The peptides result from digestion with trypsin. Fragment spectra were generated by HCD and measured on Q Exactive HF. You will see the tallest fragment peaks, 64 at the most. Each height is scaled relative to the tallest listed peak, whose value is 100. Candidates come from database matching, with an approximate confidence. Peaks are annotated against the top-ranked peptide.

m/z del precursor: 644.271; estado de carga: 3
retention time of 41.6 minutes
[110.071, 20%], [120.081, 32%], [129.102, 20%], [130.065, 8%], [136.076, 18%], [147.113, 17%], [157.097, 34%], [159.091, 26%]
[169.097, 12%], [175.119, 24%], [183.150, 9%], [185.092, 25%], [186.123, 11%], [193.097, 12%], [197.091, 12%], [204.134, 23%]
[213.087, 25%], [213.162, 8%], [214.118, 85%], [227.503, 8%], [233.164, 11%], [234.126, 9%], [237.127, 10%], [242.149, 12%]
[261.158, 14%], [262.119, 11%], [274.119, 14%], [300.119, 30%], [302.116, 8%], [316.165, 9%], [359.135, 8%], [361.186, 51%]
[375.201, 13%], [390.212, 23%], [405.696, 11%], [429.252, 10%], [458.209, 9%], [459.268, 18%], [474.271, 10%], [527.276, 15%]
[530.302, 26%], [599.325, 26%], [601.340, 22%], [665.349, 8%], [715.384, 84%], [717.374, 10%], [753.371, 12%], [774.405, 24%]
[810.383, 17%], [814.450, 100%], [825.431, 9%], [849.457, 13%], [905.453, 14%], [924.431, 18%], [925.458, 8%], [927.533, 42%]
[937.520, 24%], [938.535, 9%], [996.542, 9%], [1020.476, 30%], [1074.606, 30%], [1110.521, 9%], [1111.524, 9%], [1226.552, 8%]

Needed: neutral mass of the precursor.
The m/z less the proton mass (1.00728), all multiplied by 3, is 1929.791 Da.

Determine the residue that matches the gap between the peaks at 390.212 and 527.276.
With a residue mass of 137.059, histidine (H) matches the gap of 137.064.

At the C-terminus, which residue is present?
Lysine, K.

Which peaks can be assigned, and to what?
147.113 [y1]; 204.134 [y2]; 390.212 [y3]; 527.276 [y4]; 753.371 [y6]; 810.383 [y7]; 405.696 [y7²⁺]; 924.431 [y8]; 185.092 [b2]; 300.119 [b3]; 129.102 [y1-H2O]; 186.123 [y2-H2O]; 157.097 [a2]; 359.135 [internal DWG]; 110.071 [Imm-H]; 136.076 [Imm-Y]; 159.091 [Imm-W]

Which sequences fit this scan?
  SPDWGYDGENGPEHWGK | 0.99

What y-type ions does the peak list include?
y1, y2, y3, y4, y6, y7 and y8.

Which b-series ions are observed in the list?
b2 and b3.

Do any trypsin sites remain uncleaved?
No missed sites.